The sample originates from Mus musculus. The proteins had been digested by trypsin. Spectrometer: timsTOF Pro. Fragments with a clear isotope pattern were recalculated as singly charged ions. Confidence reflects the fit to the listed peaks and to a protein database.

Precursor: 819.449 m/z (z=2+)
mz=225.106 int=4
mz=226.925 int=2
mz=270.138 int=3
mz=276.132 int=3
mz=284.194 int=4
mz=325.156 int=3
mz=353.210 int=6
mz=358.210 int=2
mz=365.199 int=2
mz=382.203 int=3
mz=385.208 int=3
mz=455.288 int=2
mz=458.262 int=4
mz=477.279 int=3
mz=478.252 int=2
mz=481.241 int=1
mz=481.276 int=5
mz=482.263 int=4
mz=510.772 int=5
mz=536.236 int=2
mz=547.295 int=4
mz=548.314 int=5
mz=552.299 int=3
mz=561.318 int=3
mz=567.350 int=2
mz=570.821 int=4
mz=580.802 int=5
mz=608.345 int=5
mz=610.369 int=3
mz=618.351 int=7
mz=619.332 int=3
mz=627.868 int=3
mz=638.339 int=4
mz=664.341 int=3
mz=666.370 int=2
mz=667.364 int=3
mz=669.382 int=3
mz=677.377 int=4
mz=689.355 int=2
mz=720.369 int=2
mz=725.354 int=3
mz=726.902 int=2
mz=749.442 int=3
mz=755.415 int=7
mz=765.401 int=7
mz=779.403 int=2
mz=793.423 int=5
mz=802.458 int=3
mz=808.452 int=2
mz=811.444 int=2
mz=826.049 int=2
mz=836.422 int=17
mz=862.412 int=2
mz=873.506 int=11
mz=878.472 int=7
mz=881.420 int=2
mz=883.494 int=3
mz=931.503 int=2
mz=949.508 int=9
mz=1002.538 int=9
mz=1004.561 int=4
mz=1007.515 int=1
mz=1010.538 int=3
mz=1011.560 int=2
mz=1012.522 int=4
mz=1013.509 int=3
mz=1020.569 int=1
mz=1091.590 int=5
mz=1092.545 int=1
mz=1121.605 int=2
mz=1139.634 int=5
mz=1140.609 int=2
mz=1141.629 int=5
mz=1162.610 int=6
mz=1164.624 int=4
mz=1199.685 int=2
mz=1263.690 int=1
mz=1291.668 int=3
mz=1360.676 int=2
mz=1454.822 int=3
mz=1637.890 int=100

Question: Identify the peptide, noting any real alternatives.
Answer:
1) GAGVTLHEALAAAESLK - almost certain, 99%

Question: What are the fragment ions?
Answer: 1637.890 [precursor+] | 836.422 [b9+] | 873.506 [y9+] | 949.508 [b10+] | 1002.538 [y10+] | 765.401 [b8+] | 618.351 [y6+] | 755.415 [y15++] | 1162.610 [b13+] | 1091.590 [b12+] | 510.772 [b11++] | 481.276 [b6-H2O+] | 458.262 [y4-H2O+] | 677.377 [y13++] | 385.208 [internal EALA] | 802.458 [y8+] | 1291.668 [b14+] | 726.902 [y14++] | 1360.676 [b15-H2O+] | 1121.605 [y11-H2O+] | 931.503 [b10-H2O+] | 481.241 [internal TLHE]

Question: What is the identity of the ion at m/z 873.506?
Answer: The ion y9+ gives the peak at m/z 873.506; it corresponds to the last 9 residues (ALAAAESLK), charge 1+.

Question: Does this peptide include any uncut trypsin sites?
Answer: Zero.

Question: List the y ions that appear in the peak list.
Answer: y6, y8, y9, y10, y13, y14 and y15.

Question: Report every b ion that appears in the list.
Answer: b8, b9, b10, b11, b12, b13 and b14.